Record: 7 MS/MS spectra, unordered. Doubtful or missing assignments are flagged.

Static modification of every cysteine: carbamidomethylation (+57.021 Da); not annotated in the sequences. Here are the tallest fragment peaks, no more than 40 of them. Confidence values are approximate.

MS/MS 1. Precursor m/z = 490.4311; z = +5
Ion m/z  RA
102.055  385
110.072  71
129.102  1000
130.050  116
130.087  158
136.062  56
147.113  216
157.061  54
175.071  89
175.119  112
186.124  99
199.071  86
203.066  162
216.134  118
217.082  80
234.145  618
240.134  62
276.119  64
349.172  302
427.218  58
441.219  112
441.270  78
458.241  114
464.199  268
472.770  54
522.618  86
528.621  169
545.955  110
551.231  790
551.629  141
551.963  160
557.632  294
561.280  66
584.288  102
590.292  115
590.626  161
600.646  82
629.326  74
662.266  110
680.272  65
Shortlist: no reliable match

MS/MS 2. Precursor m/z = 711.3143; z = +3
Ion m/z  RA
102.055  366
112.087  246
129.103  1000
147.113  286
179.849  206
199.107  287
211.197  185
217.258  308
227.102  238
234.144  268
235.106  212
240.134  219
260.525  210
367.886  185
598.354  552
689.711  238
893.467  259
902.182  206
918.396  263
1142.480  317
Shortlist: unassigned

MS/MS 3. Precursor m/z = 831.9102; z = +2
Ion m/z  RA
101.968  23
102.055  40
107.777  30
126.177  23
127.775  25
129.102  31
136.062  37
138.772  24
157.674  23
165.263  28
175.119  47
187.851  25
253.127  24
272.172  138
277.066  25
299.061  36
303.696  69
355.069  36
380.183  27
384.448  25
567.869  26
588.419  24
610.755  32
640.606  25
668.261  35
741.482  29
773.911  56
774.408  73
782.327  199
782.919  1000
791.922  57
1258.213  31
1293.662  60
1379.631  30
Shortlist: unassigned

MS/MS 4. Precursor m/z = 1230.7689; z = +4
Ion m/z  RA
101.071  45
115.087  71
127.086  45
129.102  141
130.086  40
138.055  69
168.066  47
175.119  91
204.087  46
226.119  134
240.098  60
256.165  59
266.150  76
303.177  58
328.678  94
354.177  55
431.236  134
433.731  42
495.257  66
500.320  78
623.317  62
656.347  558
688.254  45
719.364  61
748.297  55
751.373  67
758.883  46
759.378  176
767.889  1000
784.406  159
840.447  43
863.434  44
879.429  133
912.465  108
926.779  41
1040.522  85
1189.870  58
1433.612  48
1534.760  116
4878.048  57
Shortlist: not identified

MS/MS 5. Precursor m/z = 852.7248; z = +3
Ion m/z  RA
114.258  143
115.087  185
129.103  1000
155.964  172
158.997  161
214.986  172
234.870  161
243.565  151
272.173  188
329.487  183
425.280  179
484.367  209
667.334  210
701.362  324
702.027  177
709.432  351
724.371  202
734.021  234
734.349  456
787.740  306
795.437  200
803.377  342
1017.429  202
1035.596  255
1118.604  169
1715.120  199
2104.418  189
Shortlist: unknown

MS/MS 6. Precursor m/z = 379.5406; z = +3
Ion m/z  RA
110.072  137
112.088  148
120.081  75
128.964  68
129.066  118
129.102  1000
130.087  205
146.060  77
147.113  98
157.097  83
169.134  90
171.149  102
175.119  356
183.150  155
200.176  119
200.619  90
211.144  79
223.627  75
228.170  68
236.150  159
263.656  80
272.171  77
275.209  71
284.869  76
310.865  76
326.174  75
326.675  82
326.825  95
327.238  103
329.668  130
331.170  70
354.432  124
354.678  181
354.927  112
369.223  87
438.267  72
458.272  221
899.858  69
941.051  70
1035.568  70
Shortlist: unidentified

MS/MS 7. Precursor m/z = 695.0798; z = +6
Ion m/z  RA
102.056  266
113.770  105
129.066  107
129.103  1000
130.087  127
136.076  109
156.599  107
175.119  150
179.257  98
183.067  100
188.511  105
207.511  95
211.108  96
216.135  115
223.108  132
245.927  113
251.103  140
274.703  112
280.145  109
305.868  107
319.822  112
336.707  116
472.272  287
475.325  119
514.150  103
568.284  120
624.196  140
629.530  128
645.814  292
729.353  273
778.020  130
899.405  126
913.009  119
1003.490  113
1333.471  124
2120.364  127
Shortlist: none found

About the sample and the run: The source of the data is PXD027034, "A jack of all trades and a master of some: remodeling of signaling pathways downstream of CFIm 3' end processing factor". Organism of origin: Homo sapiens. Instrument for these spectra: Q Exactive HF.